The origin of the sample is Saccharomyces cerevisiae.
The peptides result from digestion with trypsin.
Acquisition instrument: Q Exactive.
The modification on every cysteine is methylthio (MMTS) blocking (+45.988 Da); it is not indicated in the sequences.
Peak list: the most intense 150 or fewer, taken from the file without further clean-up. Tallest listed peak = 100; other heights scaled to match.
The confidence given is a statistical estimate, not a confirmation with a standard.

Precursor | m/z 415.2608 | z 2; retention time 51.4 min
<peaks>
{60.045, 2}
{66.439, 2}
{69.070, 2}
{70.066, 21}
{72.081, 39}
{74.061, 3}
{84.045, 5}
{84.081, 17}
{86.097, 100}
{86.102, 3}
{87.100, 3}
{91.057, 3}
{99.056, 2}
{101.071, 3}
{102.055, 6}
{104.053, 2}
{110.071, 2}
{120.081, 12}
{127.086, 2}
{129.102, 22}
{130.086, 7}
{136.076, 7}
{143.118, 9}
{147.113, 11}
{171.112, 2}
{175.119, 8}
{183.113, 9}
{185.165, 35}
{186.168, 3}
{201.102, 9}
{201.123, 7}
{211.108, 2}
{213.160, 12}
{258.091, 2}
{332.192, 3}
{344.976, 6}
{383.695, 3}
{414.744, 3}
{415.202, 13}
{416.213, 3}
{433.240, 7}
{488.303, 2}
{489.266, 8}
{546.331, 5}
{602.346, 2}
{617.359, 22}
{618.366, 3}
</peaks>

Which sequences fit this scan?
* IVALTNAK (0.98)

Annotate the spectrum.
72.081 is imm. V, 74.061 is imm. T, 84.081 is imm. K-NH3, 86.097 is imm. L/I, 87.100 is imm. L/I iso1, 129.102 is y1-H2O, 130.086 is y1-NH3, 143.118 is internal VA-CO, 147.113 is y1, 171.112 is internal VA, 185.165 is a2, 186.168 is a2 iso1, 201.123 is y2-NH3, 213.160 is b2, 332.192 is y3, 433.240 is y4, 617.359 is y6, 618.366 is y6 iso1

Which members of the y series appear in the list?
y1, y3, y4 and y6.